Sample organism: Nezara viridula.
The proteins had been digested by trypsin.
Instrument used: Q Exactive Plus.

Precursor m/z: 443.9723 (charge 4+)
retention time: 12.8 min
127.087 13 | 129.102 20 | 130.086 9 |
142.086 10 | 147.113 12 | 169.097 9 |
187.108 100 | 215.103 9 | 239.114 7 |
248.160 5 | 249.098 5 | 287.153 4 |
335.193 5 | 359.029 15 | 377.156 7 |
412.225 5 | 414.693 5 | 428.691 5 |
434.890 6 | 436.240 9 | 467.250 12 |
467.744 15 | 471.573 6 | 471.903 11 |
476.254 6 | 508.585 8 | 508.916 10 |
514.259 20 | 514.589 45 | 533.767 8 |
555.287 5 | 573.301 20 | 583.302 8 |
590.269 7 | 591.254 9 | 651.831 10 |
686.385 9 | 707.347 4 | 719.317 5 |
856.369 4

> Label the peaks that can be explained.
a2+ at 187.108, y1-H2O+ at 129.102, y5+ at 573.301, y8-NH3++ at 467.744, y8-H2O++ at 467.250, y1+ at 147.113, y11++ at 651.831, b5-NH3+ at 591.254, y1-NH3+ at 130.086, y6+ at 686.385, b2+ at 215.103, y4+ at 436.240, y10++ at 583.302, y9++ at 533.767, b5-H2O+ at 590.269, HT internal at 239.114, y11+++ at 434.890, y8++ at 476.254, y5-H2O+ at 555.287, y7++ at 412.225, y3+ at 335.193, y2+ at 248.160, y5++ at 287.153, b6+ at 707.347

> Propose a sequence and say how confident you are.
DVQQHVDQHIHTSTK, confident, 99%

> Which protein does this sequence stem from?
Uncharacterized protein (NEZAVI_LOCUS1858, A0A9P0E650), residues 378 to 392.

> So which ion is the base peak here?
The peak at m/z 187.108 comes from a2+, that is, the first 2 residues (DV), charge 1+, minus CO.

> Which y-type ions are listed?
y1, y2, y3, y4, y5, y6, y7, y8, y9, y10 and y11.

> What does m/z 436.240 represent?
m/z 436.240 is assigned as y4+, that is, the last 4 residues (TSTK), charge 1+.